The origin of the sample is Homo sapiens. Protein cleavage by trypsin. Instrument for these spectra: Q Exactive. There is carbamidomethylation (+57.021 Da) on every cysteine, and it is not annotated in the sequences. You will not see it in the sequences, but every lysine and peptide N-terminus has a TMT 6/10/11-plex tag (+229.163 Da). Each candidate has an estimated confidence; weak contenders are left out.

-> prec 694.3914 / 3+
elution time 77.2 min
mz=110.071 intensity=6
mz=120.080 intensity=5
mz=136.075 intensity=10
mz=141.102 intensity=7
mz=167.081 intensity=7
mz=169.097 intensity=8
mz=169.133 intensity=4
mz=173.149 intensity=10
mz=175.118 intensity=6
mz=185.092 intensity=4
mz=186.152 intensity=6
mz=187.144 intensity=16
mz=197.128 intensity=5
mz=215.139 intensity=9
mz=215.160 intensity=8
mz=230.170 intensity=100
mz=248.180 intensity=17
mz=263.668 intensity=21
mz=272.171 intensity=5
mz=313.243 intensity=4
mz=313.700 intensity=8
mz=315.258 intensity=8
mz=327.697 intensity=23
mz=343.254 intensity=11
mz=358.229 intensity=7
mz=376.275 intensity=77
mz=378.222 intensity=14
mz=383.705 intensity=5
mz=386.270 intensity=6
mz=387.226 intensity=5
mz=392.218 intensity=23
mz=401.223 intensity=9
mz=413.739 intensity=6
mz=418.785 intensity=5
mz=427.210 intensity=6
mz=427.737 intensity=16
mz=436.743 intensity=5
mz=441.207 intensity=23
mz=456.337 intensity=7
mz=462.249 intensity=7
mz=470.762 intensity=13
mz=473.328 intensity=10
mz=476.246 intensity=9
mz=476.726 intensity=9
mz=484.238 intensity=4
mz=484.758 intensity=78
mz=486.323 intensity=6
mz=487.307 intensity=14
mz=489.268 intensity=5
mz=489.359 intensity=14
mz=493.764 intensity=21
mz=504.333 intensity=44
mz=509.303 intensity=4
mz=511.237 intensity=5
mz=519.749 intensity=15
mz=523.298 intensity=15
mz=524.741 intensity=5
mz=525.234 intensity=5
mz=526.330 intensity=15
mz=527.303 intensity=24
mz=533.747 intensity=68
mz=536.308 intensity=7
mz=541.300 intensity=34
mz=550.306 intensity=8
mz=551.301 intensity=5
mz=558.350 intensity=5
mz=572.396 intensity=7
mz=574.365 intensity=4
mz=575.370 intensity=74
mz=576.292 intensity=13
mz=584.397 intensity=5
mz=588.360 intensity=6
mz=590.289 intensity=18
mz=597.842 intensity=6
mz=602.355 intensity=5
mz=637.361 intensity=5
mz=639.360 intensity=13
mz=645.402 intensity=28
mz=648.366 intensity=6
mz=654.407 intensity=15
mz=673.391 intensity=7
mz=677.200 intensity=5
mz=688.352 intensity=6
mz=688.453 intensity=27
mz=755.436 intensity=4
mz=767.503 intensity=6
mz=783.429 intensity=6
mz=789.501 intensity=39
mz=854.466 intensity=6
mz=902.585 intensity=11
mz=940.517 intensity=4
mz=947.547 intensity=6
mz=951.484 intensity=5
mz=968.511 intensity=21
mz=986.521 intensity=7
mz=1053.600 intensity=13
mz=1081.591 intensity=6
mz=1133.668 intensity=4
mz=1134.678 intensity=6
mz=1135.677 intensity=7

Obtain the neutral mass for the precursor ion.
That works out to 2080.152 Da: (m/z − 1.00728) × 3.

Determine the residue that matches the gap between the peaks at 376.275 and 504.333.
That is a gap of 128.058, so it matches glutamine (Q) (residue mass 128.059).

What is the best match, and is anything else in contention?
#1 RAS[Phospho]QEANLLTLAQK | 99%

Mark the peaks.
187.144 -> internal LT-CO | 197.128 -> internal LT-H2O | 215.139 -> internal LT | 230.170 -> tag ion | 263.668 -> b3-H3PO4^2 | 327.697 -> b4-H3PO4^2 | 376.275 -> y1 | 386.270 -> b1 | 392.218 -> b5-H3PO4^2 | 427.737 -> b6-H3PO4^2 | 441.207 -> b5^2 | 476.726 -> b6^2 | 484.758 -> b7-H3PO4^2 | 486.323 -> y2-H2O | 487.307 -> y2-NH3 | 504.333 -> y2 | 524.741 -> b7-H2O^2 | 525.234 -> b7-NH3^2 | 526.330 -> b3-H3PO4 | 533.747 -> b7^2 | 541.300 -> b8-H3PO4^2 | 575.370 -> y3 | 590.289 -> b8^2 | 597.842 -> b9-H3PO4^2 | 648.366 -> b10-H3PO4^2 | 688.352 -> b10-H2O^2 | 688.453 -> y4 | 783.429 -> b5-H3PO4 | 789.501 -> y5 | 854.466 -> b6-H3PO4 | 902.585 -> y6 | 968.511 -> b7-H3PO4 | 1081.591 -> b8-H3PO4

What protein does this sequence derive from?
Mitotic deacetylase-associated SANT domain protein (MIDEAS, Q6PJG2), residues 459 to 472.

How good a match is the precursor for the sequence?
Calc. m/z 694.3889, error +3.7 ppm.

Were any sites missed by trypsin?
Cleavage did not occur after R1; the total is 1.